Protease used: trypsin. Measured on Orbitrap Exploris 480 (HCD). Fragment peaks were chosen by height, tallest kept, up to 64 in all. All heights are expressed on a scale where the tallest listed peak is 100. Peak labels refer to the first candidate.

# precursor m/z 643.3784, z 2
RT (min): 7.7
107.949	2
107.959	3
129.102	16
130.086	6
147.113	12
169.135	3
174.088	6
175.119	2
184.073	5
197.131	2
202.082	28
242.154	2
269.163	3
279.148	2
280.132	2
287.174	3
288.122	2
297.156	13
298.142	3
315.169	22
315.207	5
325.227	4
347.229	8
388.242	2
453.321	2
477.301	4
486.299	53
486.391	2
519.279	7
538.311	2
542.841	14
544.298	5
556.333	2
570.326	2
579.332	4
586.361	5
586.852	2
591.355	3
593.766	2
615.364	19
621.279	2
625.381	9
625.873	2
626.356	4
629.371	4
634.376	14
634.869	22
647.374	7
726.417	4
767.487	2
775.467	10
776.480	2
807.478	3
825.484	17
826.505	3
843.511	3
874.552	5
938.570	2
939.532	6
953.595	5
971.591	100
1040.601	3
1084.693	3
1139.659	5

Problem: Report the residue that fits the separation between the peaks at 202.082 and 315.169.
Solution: A gap of 113.087 fits leucine or isoleucine (L/I), residue mass 113.084.

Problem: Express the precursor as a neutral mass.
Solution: (m/z − 1.00728) × 2 = 1284.742 Da.

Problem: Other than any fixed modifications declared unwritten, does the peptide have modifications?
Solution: No reportable modification.

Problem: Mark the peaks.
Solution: y1 at 147.113 | y3 at 347.229 | y5 at 519.279 | y6 at 647.374 | y7 at 775.467 | y7(2+) at 388.242 | y8 at 874.552 | y9 at 971.591 | y9(2+) at 486.299 | y10 at 1084.693 | y10(2+) at 542.841 | y11(2+) at 586.361 | b2 at 202.082 | b3 at 315.169 | b7 at 767.487 | b9 at 939.532 | b11 at 1139.659 | b11(2+) at 570.326 | y1-H2O at 129.102 | y1-NH3 at 130.086 | y6-H2O at 629.371 | y9-H2O at 953.595 | y9-H2O(2+) at 477.301 | b2-H2O at 184.073 | b3-H2O at 297.156 | b3-NH3 at 298.142 | b8-NH3 at 807.478 | a2 at 174.088 | a3 at 287.174 | precursor-H2O(2+) at 634.376 | precursor-NH3(2+) at 634.869 | int(PV-CO) at 169.135 | int(PV) at 197.131 | int(PVK) at 325.227 | int(PVKK) at 453.321

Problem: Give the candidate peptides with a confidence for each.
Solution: NSLPVKKGDTVK, probability 99%

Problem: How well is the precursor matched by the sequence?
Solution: Theoretical m/z = 643.3774, thus error = +1.6 ppm.